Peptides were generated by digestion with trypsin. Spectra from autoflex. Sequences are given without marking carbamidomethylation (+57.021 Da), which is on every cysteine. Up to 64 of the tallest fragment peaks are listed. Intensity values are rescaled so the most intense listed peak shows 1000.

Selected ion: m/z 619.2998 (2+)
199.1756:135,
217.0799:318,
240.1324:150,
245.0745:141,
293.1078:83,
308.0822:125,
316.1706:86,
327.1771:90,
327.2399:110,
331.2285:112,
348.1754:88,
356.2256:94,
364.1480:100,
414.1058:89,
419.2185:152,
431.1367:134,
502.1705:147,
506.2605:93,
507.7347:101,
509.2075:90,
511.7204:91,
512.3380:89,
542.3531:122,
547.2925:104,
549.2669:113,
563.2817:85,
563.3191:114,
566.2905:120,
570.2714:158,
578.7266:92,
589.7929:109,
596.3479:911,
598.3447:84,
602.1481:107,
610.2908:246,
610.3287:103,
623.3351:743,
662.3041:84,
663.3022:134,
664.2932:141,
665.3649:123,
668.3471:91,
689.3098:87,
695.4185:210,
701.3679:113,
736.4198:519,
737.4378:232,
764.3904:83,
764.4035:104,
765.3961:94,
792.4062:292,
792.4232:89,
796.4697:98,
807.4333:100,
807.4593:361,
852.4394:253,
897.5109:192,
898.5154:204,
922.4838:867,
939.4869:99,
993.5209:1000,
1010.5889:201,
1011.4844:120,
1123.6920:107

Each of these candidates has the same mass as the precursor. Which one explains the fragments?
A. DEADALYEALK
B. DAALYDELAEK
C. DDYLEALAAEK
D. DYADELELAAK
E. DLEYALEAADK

Best fit: A
Counting the matched b and y ions gives 9 for A, 0 for B, 0 for C, 0 for D and 0 for E.

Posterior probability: 99%
Fragment assignments: 331.2285 y3; 623.3351 y5; 736.4198 y6; 807.4593 y7; 922.4838 y8; 993.5209 y9; 245.0745 b2; 431.1367 b4; 502.1705 b5; 217.0799 a2; 610.2908 parent-H2O²⁺; 364.1480 int. YEA
Further peaks fit a co-eluting peptide: ILITTVPPNLR, charge 2, m/z 618.89; its peaks: 542.3531 b5; 596.3479 y5; 695.4185 y6; 897.5109 y8; 1010.5889 y9